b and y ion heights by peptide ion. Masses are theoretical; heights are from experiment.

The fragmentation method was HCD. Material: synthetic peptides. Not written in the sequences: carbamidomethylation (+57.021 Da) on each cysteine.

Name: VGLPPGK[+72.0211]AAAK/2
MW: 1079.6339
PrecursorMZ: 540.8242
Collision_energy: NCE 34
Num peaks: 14
147.113 10 y1
157.097 6 b2
218.150 2 y2
270.181 4 b3
289.187 1 y3
357.711 20 y7++
360.224 2 y4
367.234 1 b4
406.237 100 y8++
617.362 5 y6
714.414 44 y7
811.467 52 y8
924.551 1 y9
981.573 2 y10

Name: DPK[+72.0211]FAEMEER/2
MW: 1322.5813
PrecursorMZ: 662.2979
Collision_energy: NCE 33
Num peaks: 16
175.119 41 y1
213.087 5 b2
304.162 17 y2
316.158 2 b5++
413.203 59 b3
433.204 4 y3
446.199 2 b7++
560.271 5 b4
564.245 18 y4
604.784 11 y9++
631.309 2 b5
693.287 18 y5
760.351 2 b6
764.324 72 y6
911.393 100 y7
1111.509 25 y8

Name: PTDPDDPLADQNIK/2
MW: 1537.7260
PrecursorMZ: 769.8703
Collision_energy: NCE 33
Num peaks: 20
147.113 24 y1
199.108 14 b2
260.197 11 y2
314.135 58 b3
374.240 9 y3
449.753 7 y8++
502.298 19 y4
526.214 12 b5
613.307 20 y11++
617.325 16 y5
641.241 34 b6
688.362 15 y6
801.446 9 y7
851.378 9 b8
898.499 100 y8
1013.526 19 y9
1037.442 9 b10
1128.553 6 y10
1225.606 74 y11
1340.633 17 y12

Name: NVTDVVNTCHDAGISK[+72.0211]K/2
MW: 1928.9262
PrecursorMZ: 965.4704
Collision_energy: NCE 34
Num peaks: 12
147.113 15 y1
214.119 100 b2
315.166 17 b3
347.229 32 y2
430.193 85 b4
434.261 57 y3
529.262 34 b5
547.345 9 y4
604.366 20 y5
675.404 36 y6
790.430 36 y7
927.489 27 y8

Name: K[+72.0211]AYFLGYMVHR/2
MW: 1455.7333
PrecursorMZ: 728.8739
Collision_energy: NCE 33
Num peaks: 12
175.119 48 y1
272.160 53 b2
312.178 12 y2
411.246 8 y3
435.224 73 b3
542.287 21 y4
705.350 11 y5
762.372 100 y6
875.456 73 y7
1022.524 68 y8
1185.587 82 y9
1256.625 25 y10

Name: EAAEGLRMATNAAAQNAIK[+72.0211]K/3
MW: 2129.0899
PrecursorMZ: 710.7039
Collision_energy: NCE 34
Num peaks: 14
147.113 17 y1
347.229 15 y2
458.267 8 y8++
460.313 3 y3
531.350 2 y4
645.393 4 y5
727.373 5 b7
773.452 3 y6
844.489 11 y7
915.526 12 y8
929.994 100 y17++
986.563 5 y9
1100.606 5 y10
1201.654 6 y11

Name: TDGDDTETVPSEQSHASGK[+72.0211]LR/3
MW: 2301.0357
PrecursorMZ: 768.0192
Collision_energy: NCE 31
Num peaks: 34
175.119 25 y1
217.082 21 b2
274.103 5 b3
288.203 3 y2
389.130 10 b4
420.738 1 y7++
464.254 2 y8++
488.319 1 y3
504.157 7 b5
528.283 3 y9++
545.341 3 y4
592.805 2 y10++
605.205 3 b6
632.373 15 y5
636.321 7 y11++
684.847 100 y12++
703.410 9 y6
734.247 2 b7
734.381 17 y13++
784.905 10 y14++
835.295 1 b8
840.469 7 y7
849.426 7 y15++
899.950 3 y16++
927.501 5 y8
934.364 1 b9
957.464 2 y17++
1014.977 2 y18++
1043.488 2 y19++
1055.559 6 y9
1184.602 1 y10
1271.634 1 y11
1368.687 16 y12
1467.755 1 y13

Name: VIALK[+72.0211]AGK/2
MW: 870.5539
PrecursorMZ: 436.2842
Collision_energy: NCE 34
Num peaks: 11
147.113 11 y1
204.134 17 y2
213.160 27 b2
275.171 46 y3
284.197 6 b3
294.689 1 y5++
330.208 1 y6++
475.287 42 y4
588.372 21 y5
659.409 100 y6
772.493 16 y7

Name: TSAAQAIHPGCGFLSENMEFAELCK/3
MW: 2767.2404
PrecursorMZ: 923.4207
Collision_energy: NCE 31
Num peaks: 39
147.113 35 y1
189.087 52 b2
260.124 86 b3
307.143 100 y2
384.191 2 y6++
420.228 49 y3
439.230 4 b9++
459.220 5 b5
514.233 13 y8++
530.257 14 b6
547.756 2 b11++
549.270 38 y4
576.267 23 b12++
620.307 53 y5
643.341 6 b7
679.292 7 y11++
706.343 7 b14++
767.376 87 y6
780.400 14 b8
837.879 5 y14++
877.453 5 b9
896.418 22 y7
994.931 11 y17++
1027.459 28 y8
1063.461 3 y18++
1110.496 12 b21++
1120.003 8 y19++
1141.502 53 y9
1151.526 17 b12
1155.521 23 y20++
1290.588 18 y23++
1298.595 13 b13
1334.104 13 y24++
1357.576 47 y11
1411.679 12 b14
1470.660 2 y12
1617.729 6 y13
1674.750 5 y14
1988.855 4 y17

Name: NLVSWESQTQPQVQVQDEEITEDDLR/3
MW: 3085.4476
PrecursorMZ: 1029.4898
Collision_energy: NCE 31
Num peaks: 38
175.119 17 y1
228.134 100 b2
288.203 63 y2
327.203 79 b3
403.230 41 y3
414.235 25 b4
495.741 1 y8++
518.257 21 y4
600.314 6 b5
647.299 24 y5
681.805 8 y11++
729.357 32 b6
748.347 100 y6
816.389 20 b7
844.902 3 y14++
861.431 33 y7
908.932 1 y15++
944.447 13 b8
957.458 98 y16++
990.474 33 y8
1021.487 20 y17++
1045.495 10 b9
1072.011 1 y18++
1119.516 27 y9
1136.040 2 y19++
1173.553 31 b10
1179.556 7 y20++
1234.543 53 y10
1270.606 4 b11
1362.602 51 y11
1398.665 8 b12
1461.670 33 y12
1497.733 4 b13
1589.729 23 y13
1625.792 1 b14
1688.797 7 y14
1724.860 2 b15
1913.909 9 y16

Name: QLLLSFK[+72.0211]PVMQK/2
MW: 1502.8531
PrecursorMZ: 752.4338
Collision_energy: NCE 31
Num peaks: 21
147.113 25 y1
242.150 66 b2
275.171 16 y2
355.234 87 b3
401.728 11 y6++
406.212 38 y3
451.771 1 b7++
468.318 6 b4
475.262 8 y7++
500.297 1 b8++
505.280 4 y4
602.333 100 y5
688.405 2 y11++
702.419 2 b6
802.449 30 y6
902.535 6 b7
949.518 32 y7
1036.550 81 y8
1098.656 1 b9
1149.634 51 y9
1262.718 29 y10